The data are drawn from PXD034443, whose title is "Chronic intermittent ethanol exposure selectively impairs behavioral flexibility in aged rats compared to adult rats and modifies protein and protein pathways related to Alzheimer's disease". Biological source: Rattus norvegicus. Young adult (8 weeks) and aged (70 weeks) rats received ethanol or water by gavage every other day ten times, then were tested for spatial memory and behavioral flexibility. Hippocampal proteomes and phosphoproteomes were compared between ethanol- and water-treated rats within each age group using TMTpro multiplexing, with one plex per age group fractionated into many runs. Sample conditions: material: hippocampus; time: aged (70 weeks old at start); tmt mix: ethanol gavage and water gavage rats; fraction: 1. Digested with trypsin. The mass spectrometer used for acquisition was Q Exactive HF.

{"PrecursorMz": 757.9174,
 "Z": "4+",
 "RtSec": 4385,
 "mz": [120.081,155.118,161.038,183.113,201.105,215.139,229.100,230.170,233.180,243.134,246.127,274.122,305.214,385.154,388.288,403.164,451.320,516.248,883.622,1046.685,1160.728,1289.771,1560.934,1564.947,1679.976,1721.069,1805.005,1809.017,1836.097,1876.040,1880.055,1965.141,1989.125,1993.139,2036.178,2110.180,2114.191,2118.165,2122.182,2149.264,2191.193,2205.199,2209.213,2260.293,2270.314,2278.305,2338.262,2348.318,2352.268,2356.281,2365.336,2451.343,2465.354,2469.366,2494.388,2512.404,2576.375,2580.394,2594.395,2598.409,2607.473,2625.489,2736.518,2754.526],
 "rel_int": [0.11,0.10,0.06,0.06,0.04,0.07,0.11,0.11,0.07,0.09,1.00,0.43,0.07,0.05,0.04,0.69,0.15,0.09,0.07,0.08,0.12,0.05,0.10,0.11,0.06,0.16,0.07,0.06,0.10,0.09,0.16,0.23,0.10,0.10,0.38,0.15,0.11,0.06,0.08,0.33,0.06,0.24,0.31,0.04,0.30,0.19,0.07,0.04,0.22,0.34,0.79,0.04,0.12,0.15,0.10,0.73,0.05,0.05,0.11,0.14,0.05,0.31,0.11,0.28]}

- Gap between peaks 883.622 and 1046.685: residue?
  The residue matching the gap of 163.063 is tyrosine (Y), residue mass 163.063.

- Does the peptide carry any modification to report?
  Yep: carbamidomethylation on C1, a TMTpro tag on K12, a TMTpro tag on K16 and a TMTpro tag on K17.

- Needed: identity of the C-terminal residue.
  Lysine, written K.

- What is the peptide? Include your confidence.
    C(+57.02)LELFSELAEDK(+304.21)ENYK(+304.21)K(+304.21) - almost certain, 99%

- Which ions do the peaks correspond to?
  imm F at 120.081, a2 at 246.127, b2 at 274.122, intact tag at 305.214, b3-H2O at 385.154, b3 at 403.164, y1 at 451.320, b4 at 516.248, y2 at 883.622, y3 at 1046.685, y4 at 1160.728, y5 at 1289.771, y12-H2O at 2348.318

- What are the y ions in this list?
  y1, y2, y3, y4 and y5.

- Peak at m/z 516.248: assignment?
  That's b4 at m/z 516.248, in other words the first 4 residues (CLEL), charge 1+.